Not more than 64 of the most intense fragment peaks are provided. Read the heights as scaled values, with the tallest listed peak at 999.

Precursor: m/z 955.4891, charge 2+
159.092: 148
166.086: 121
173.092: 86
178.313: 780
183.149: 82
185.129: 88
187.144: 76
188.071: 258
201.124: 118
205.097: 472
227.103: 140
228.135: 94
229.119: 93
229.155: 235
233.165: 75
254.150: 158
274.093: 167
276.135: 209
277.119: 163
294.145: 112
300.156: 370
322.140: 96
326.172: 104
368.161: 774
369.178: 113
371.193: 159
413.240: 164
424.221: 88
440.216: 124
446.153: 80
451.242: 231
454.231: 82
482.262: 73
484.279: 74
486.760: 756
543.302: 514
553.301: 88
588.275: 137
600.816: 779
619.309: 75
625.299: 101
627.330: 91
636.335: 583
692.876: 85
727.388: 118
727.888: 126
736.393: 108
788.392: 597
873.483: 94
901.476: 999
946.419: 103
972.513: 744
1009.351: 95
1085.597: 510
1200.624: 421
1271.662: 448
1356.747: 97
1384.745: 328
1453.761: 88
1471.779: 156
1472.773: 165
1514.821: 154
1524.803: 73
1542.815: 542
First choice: RSTQDTVIALDALSAYW 99%
Chemical formula: C85H132N22O28
Bonds covered: 11 of 16
Precursor neutral mass: 1908.964 Da
What each peak is: immonium W = 159.092, internal IA = 185.129, internal TV = 201.124, y1 = 205.097, internal LD = 229.119, internal ALD = 300.156, internal SAY = 322.140, y2 = 368.161, internal ALDA = 371.193, internal IALD = 413.240, b8(2+) = 451.242, b9(2+) = 486.760, b10(2+) = 543.302, b5 = 588.275, b11(2+) = 600.816, b12-H2O(2+) = 627.330, b12(2+) = 636.335, b13(2+) = 692.876, b14-H2O(2+) = 727.388, b14-H2O(2+)+i = 727.888, b14(2+) = 736.393, b7 = 788.392, a8 = 873.483, b8 = 901.476, b9 = 972.513, b10 = 1085.597, b11 = 1200.624, b12 = 1271.662, a13 = 1356.747, b13 = 1384.745, b14-H2O = 1453.761, b14 = 1471.779, b14+i = 1472.773, a15 = 1514.821, b15-H2O = 1524.803, b15 = 1542.815

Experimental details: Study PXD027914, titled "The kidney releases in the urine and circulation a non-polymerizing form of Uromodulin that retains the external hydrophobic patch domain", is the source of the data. Species: Homo sapiens. Sample conditions: method: Orbitrap Fusion Lumos, chymotrypsin digest, EThcD. Protease: chymotrypsin. Ions fragmented via HCD.